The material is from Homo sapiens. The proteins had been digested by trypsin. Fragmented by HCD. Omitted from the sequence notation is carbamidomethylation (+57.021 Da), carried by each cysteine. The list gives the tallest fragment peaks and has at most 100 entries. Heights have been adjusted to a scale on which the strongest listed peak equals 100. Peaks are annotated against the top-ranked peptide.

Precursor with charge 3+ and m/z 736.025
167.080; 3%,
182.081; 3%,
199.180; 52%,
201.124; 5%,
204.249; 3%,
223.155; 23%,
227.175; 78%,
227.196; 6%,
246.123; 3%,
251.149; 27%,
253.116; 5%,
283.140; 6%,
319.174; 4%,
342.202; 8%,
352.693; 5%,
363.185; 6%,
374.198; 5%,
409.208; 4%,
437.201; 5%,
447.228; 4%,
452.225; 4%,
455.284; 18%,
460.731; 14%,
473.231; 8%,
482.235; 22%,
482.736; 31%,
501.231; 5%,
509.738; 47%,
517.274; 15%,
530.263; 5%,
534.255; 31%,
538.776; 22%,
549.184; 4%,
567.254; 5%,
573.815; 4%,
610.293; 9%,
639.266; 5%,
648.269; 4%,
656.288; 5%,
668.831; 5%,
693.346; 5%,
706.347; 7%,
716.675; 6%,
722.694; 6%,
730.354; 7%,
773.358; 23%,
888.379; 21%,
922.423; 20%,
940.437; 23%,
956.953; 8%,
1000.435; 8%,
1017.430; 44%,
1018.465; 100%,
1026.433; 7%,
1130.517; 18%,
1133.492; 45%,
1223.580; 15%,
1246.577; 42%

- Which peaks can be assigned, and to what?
  319.174: y3 | 374.198: b6++ | 447.228: y4 | 473.231: b8-H2O++ | 482.235: b8++ | 530.263: b9-NH3++ | 538.776: b9++ | 610.293: y5 | 730.354: precursor-NH3+++ | 773.358: y6 | 888.379: y7 | 956.953: y16++ | 1017.430: y8 | 1130.517: y9

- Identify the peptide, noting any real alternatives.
  (+43.01)-HLKSTHSELLEDYYQSGR, 0.99